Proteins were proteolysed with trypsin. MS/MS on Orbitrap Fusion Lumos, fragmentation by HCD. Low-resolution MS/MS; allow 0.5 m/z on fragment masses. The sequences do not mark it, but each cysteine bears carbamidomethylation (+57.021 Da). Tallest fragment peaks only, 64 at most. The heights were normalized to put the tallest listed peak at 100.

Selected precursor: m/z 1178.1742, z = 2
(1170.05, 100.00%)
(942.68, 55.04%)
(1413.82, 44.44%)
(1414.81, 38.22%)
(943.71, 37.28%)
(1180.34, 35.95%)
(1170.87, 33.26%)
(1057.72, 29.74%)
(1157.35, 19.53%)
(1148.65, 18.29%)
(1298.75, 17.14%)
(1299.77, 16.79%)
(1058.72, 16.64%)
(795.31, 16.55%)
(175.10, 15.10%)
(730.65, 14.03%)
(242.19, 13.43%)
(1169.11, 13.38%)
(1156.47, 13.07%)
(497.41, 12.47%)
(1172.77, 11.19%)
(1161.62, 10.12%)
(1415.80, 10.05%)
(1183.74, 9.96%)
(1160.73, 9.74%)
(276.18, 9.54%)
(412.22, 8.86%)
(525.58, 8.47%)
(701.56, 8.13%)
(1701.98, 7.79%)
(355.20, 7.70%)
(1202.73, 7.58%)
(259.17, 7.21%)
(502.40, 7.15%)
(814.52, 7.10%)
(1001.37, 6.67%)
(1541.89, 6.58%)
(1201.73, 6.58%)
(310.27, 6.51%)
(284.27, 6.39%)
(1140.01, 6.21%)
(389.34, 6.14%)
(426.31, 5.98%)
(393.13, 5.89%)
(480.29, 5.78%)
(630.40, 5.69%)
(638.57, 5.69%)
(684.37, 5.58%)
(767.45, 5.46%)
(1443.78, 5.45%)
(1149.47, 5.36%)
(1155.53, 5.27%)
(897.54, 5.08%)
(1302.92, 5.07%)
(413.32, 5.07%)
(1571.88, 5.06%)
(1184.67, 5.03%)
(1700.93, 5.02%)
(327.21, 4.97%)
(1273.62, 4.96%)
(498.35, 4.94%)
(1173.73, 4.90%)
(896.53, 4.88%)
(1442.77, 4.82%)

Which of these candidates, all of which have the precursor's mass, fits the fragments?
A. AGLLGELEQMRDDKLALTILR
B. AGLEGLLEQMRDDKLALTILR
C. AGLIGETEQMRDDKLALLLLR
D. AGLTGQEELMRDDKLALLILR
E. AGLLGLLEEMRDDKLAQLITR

E
The number of matched b and y ions is 9 for A, 6 for B, 7 for C, 4 for D and 24 for E.

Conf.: very likely, 90%
Matched peaks: {"y1": 175.10, "b3": 242.19, "y2-NH3": 259.17, "y2": 276.18, "a4": 327.21, "b4": 355.20, "y3": 389.34, "b5": 412.22, "a6": 497.41, "y4": 502.40, "b6": 525.58, "y5": 630.40, "b7": 638.57, "y6-NH3": 684.37, "y6": 701.56, "y12++": 730.65, "b8": 767.45, "y13++": 795.31, "y7": 814.52, "b9": 896.53, "y8": 942.68, "y8 13C": 943.71, "y17++": 1001.37, "y9": 1057.72, "y9 13C": 1058.72, "p-H2O++": 1169.11, "p-NH3++": 1170.05, "y10": 1172.77, "y10 13C": 1173.73, "b11": 1183.74, "b11 13C": 1184.67, "b12": 1298.75, "b12 13C": 1299.77, "b13": 1413.82, "b13 13C": 1414.81, "y12-NH3": 1442.77, "y12-NH3 13C": 1443.78, "b14": 1541.89, "y13-NH3": 1571.88, "y14-NH3": 1700.93}